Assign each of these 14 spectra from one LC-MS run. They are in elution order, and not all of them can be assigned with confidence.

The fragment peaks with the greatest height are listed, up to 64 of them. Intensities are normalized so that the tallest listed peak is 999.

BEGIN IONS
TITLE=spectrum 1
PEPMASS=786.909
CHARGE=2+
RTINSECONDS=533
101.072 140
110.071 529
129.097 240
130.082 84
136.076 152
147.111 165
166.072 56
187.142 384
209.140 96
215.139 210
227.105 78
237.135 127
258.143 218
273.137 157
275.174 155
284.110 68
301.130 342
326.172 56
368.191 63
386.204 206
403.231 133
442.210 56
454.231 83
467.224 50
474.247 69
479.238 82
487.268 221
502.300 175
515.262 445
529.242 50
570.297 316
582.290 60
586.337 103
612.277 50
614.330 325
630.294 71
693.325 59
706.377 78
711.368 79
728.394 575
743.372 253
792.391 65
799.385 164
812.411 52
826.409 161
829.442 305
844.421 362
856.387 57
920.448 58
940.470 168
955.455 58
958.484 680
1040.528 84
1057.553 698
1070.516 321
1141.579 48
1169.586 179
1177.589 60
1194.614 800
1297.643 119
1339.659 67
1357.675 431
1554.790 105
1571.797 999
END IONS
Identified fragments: 147.11: y1 +K | 275.17: y2 +Q | 403.23: y3 +Q | 502.30: y4 +V | 728.39: y6 +PE | 829.44: y7 +T | 958.48: y8 +E | 1057.55: y9 +V | 1194.61: y10 +H | 1357.68: y11 +Y | 215.14: b2 +TI | 515.26: b4 +YH | 614.33: b5 +V | 743.37: b6 +E | 844.42: b7 +T | 1070.52: b9 +PE | 1169.59: b10 +V | 1297.64: b11 +Q | 258.14: y2-NH3 | 386.20: y3-NH3 | 711.37: y6-NH3 | 812.41: y7-NH3 | 940.47: y8-H2O | 1040.53: y9-NH3 | 1177.59: y10-NH3 | 1339.66: y11-H2O | 826.41: b7-H2O | 187.14: a2 | 487.27: a4 | 586.34: a5 | 209.14: int(HV-CO) | 227.11: int(PE) | 237.14: int(HV) | 273.14: int(YH-CO) | 301.13: int(YH) | 326.17: int(PEV) | 454.23: int(PEVQ) | 467.22: int(HVET) | 529.24: int(YHVE) | 582.29: int(PEVQQ) | 101.07: imm. Q | 110.07: imm. H | 136.08: imm. Y
Call: TIYHVETPEVQQK via the M+1 peak
Assignment confidence: almost certain

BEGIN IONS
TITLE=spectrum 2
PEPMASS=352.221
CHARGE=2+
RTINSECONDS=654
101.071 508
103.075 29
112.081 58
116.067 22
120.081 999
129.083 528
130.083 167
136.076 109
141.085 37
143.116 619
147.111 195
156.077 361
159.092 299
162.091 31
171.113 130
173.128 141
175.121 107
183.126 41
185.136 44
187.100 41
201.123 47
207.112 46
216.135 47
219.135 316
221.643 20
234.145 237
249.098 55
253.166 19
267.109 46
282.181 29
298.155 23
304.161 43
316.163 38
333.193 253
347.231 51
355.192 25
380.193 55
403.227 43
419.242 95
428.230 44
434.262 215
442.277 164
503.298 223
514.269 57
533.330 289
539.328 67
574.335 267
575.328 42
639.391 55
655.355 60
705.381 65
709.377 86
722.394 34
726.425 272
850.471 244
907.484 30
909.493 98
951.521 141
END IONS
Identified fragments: 147.11: y1 +K | 234.15: y2 +S | 347.23: y3 +I | 434.26: y4 +S | 533.33: y5 +V | 171.11: b2 +GL | 216.14: y2-H2O | 143.12: a2
Call: GLVSISK
Assignment confidence: highly likely
Runners-up: LGVSLSK [less likely]
Different peptides fit this precursor.

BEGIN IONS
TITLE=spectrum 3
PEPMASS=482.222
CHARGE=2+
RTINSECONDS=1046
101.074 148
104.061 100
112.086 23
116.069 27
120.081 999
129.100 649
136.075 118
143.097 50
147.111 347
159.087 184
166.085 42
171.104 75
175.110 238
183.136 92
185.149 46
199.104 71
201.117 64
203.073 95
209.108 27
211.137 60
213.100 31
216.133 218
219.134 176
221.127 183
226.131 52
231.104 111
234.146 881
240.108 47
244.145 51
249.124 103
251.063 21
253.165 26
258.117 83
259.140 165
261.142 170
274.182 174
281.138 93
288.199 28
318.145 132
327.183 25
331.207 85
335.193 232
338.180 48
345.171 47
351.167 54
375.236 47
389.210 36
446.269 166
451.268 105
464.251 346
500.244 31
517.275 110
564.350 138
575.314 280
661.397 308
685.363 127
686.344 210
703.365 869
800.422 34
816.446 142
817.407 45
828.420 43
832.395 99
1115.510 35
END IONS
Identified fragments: 274.18: y2 +VR | 389.21: y3 +D | 517.28: y4 +Q | 259.14: y4^2 | 703.37: y5 +W | 832.40: y6 +E | 500.24: y4-NH3 | 112.09: imm. R-NH3
Call: MEWQDVR
Assignment confidence: almost certain

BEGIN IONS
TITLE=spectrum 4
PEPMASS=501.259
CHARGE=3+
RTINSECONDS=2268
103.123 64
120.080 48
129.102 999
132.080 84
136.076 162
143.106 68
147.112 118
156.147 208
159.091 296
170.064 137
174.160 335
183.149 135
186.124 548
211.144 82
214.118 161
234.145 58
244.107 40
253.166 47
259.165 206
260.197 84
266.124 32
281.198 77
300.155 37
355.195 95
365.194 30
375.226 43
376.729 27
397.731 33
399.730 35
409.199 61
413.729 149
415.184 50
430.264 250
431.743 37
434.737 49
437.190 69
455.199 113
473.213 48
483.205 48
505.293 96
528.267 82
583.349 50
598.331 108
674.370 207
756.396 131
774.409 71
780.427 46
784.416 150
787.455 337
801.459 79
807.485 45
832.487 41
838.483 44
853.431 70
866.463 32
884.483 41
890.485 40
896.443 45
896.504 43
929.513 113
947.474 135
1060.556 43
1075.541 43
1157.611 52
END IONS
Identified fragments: 147.11: y1 +K | 234.15: y2 +S | 598.33: y6 | 784.42: y7 +W | 947.47: y8 +Y | 1060.56: y9 +L | 1157.61: y10 +P | 244.11: b2 +WG | 129.10: y1-H2O | 136.08: imm. Y | 159.09: imm. W
Call: WGTPLYWGHAVSK
Assignment confidence: almost certain

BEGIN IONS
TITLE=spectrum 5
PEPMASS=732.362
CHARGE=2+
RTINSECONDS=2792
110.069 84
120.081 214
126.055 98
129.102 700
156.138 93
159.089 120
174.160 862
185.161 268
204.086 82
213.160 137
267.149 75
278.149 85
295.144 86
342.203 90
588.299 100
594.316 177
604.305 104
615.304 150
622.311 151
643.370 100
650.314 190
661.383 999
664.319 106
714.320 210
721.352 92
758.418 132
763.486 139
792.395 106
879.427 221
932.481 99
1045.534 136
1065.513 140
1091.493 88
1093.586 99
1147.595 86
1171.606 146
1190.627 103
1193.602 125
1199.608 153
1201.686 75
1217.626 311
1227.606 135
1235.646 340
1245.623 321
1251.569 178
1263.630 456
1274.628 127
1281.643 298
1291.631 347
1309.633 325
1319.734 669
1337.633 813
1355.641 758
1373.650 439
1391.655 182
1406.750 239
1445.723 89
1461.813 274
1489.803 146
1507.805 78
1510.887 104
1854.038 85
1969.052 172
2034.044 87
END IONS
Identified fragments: 650.31: y6 | 721.35: y7 +A | 792.40: y8 +A | 879.43: y9 +S | 1065.51: y10 +W | 1251.57: y12 +GE | 213.16: b2 +LV | 129.10: y1-H2O
Call: LVGEWSAALTDCAK
Assignment confidence: highly likely

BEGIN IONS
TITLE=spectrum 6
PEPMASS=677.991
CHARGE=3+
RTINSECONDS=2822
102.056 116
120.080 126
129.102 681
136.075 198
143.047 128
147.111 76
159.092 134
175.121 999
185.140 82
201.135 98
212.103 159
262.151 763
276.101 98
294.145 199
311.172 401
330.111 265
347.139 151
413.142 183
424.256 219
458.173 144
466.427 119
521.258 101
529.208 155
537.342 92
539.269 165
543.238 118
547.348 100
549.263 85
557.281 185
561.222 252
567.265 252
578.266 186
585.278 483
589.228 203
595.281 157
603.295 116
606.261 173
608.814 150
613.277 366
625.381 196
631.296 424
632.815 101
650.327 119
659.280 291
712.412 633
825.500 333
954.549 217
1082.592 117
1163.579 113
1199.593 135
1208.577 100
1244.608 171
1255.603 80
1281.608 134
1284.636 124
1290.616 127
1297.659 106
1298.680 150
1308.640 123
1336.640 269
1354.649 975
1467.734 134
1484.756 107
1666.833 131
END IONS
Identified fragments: 175.12: y1 +R | 625.38: y5 | 712.41: y6 +S | 825.50: y7 +L | 954.55: y8 +E | 1082.59: y9 +Q | 1298.68: y11 +SE | 1484.76: y12 +W | 1467.73: y12-NH3 | 1666.83: y14-NH3 | 330.11: b3-H2O | 458.17: b4-H2O | 529.21: b5-H2O | 102.06: a1 | 347.14: int(AM[Oxidation]Q) | 159.09: imm. W
Call: EAM[Oxidation]QAWSEQELSSLIHR via the M+1 peak
Assignment confidence: almost certain

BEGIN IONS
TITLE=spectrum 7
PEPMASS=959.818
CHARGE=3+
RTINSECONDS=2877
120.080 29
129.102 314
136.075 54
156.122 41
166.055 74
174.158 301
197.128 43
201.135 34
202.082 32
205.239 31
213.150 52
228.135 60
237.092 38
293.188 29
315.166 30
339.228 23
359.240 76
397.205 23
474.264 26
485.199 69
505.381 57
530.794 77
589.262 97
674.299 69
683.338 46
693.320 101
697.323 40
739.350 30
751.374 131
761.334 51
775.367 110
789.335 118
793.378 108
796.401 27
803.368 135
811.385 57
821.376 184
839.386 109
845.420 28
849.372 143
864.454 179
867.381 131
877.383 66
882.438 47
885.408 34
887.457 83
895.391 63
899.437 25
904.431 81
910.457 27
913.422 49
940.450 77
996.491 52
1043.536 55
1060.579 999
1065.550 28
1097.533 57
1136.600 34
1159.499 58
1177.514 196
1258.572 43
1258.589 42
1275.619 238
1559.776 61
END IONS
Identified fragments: 359.24: y3 +ALR | 474.26: y4 +D | 751.37: y6 +NY | 864.45: y7 +L | 1060.58: y9 +PV | 530.79: y9^2 | 693.32: b6 | 1177.51: b11 | 589.26: b11^2 | 1159.50: b11-H2O | 1258.57: b12-H2O | 793.38: b15-NH3^2 | 197.13: int(PV) | 202.08: int(NS) | 228.14: int(LN) | 315.17: int(LNS) | 485.20: int(PNSAD) | 120.08: imm. F | 136.08: imm. Y
Call: KDFSTNPNSADVVLNSQPVLNYDALR
Assignment confidence: highly likely

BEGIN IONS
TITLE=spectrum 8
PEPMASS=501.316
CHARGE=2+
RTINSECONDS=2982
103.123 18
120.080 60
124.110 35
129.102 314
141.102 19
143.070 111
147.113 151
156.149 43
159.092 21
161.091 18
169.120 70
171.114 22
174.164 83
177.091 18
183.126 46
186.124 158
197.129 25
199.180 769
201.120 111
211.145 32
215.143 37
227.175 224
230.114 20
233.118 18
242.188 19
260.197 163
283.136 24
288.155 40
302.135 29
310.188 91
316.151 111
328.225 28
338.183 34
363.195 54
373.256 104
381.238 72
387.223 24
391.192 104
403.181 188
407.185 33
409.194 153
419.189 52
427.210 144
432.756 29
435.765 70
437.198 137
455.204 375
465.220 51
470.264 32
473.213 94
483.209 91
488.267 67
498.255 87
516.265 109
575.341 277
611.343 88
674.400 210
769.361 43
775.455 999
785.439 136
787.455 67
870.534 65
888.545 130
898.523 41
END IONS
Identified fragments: 147.11: y1 +K | 260.20: y2 +I | 575.34: y5 +SDI | 674.40: y6 +V | 775.46: y7 +T | 888.55: y8 +L | 227.18: b2 +LL | 328.23: b3 +T | 129.10: y1-H2O | 242.19: y2-H2O | 870.53: y8-H2O | 435.77: y8-H2O^2 | 611.34: b6-H2O | 199.18: a2 | 288.16: int(TVS) | 302.14: int(VSD) | 316.15: int(SDI) | 403.18: int(TVSD)
Call: LLTVSDIIK
Assignment confidence: almost certain

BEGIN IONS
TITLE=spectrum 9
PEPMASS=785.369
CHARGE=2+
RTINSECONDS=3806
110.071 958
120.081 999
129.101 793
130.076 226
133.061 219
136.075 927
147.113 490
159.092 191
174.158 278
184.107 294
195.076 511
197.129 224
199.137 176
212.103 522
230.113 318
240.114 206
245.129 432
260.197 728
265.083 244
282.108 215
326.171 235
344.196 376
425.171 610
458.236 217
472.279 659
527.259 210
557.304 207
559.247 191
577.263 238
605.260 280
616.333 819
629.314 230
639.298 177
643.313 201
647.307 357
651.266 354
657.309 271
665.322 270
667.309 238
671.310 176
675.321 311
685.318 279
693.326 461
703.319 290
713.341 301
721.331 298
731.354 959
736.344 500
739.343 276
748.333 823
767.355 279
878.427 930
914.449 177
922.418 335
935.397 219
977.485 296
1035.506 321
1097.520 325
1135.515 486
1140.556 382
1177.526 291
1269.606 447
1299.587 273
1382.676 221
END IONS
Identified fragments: 639.30: y4 | 736.34: y5 +P | 922.42: y6 +W | 1035.51: y7 +L | 647.31: b6 | 136.08: imm. Y | 159.09: imm. W
Call: DTGM[Oxidation]ILWPDYWR via the M+1 peak
Assignment confidence: about even

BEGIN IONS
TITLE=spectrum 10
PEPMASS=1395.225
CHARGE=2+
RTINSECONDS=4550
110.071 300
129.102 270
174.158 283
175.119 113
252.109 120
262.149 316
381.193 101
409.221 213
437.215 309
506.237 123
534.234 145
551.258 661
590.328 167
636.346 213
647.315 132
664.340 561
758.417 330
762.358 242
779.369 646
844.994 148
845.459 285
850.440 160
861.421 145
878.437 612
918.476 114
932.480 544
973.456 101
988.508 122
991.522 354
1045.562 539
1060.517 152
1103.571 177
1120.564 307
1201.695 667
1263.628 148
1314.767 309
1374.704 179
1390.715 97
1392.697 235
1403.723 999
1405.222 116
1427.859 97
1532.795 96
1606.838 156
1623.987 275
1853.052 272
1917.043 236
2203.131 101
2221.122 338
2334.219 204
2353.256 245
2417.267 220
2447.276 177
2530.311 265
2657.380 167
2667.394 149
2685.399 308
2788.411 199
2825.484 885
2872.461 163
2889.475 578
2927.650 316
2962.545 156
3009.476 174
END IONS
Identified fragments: 175.12: y1 +R | 590.33: y5 | 988.51: y10 | 1263.63: y13 +GFA | 1392.70: y14 +Q[Deamidated] | 1606.84: y16 +TI | 2530.31: y26-NH3
Call: ELGVLADGDTIVTIQ[Deamidated]GFAAGVGNSNTLR
Assignment confidence: about even
Runners-up: ELGVLADGDTIVTIQGFAAGVGN[Deamidated]SNTLR [less likely]
The doubt is over which residue is modified.

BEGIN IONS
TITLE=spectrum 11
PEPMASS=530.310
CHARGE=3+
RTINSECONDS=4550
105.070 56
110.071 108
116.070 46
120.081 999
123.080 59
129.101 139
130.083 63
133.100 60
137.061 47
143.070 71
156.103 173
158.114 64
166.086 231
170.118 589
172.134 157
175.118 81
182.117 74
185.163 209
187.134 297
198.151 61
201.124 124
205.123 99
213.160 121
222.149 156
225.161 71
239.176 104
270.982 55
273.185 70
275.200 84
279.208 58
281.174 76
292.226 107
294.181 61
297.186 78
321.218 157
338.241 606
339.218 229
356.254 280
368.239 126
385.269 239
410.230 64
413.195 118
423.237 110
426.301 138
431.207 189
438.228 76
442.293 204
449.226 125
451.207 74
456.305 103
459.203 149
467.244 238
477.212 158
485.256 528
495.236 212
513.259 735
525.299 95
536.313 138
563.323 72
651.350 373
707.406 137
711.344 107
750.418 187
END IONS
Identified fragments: 175.12: y1 +R | 423.24: y3 +TF | 536.31: y4 +L | 651.35: y5 +D | 750.42: y6 +V | 525.30: b5 | 707.41: b7-H2O | 120.08: imm. F
Call: VPTINISLVDLTFR via the M+1 peak
Assignment confidence: highly likely

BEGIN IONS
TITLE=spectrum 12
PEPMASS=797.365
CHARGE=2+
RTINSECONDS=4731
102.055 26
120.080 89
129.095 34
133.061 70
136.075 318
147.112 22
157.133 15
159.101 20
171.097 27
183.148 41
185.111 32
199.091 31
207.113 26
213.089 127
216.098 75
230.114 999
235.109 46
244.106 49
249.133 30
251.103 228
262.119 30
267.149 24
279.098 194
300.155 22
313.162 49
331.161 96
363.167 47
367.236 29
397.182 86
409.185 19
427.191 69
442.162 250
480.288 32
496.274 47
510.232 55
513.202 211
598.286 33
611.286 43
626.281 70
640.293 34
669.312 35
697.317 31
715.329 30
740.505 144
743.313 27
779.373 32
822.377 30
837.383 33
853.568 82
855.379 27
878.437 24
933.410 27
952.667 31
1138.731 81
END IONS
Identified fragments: 133.06: y1 +N | 230.11: y2 +P | 331.16: y3 +T | 279.10: b2 +DY | 442.16: b3 +Y | 513.20: b4 +A | 626.28: b5 +L | 213.09: y2-NH3 | 427.19: y4-H2O | 822.38: y7-H2O | 837.38: b7-H2O | 251.10: a2 | 598.29: a5 | 207.11: int(YA-CO) | 216.10: int(NT) | 235.11: int(YA) | 262.12: int(FN) | 363.17: int(FNT) | 409.19: int(FFN) | 510.23: int(TFFN) | 120.08: imm. F | 136.08: imm. Y
Call: DYYALQTFFNTPN
Assignment confidence: almost certain

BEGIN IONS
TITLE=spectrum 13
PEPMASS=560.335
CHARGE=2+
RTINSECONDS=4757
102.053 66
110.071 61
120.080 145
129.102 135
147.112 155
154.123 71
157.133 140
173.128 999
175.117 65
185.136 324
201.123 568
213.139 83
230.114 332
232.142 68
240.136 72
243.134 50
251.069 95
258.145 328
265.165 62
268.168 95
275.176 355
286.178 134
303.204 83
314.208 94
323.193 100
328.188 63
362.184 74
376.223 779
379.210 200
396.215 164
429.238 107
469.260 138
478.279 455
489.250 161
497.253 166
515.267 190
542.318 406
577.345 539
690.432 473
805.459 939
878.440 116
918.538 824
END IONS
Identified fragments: 147.11: y1 +K | 275.18: y2 +Q | 429.24: y4 +PG | 918.54: y8 | 201.12: b2 +TV | 577.35: b5 +FKT | 690.43: b6 +L | 129.10: y1-H2O | 258.15: y2-NH3 | 173.13: a2 | 268.17: int(LPG) | 120.08: imm. F
Call: TVFKTLPGQK via the M+1 peak
Assignment confidence: highly likely

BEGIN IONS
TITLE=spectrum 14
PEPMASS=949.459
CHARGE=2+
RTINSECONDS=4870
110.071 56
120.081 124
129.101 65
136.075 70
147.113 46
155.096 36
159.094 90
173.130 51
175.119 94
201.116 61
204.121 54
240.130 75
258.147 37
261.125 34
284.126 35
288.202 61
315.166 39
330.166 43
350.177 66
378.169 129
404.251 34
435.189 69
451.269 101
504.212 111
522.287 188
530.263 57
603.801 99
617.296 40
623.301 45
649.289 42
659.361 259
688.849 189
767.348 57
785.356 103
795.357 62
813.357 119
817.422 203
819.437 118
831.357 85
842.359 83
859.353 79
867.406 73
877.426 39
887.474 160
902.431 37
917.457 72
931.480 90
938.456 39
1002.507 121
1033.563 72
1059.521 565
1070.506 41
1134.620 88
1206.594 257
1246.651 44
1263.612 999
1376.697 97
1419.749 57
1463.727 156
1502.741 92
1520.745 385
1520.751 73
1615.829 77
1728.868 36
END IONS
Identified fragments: 175.12: y1 +R | 288.20: y2 +L | 451.27: y3 +Y | 659.36: y5 +HA | 887.47: y7 +EV | 1002.51: y8 +D | 1059.52: y9 +G | 530.26: y9^2 | 1206.59: y10 +F | 603.80: y10^2 | 1263.61: y11 +G | 1376.70: y12 +L | 688.85: y12^2 | 1463.73: y13 +S | 1520.75: y14 +G | 817.42: y15^2 +L | 378.17: b3 +C[Trioxidation]LL | 435.19: b4 +G | 623.30: y11-H2O^2 | 1502.74: y14-H2O | 1615.83: y15-H2O | 504.21: b5-H2O | 617.30: b6-H2O | 350.18: a3 | 258.15: int(LGS) | 315.17: int(GSLG) | 110.07: imm. H | 120.08: imm. F | 136.08: imm. Y
Call: C[Trioxidation]LLGSLGFGDEVHAYLR
Assignment confidence: highly likely

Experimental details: The proteins were cleaved with trypsin.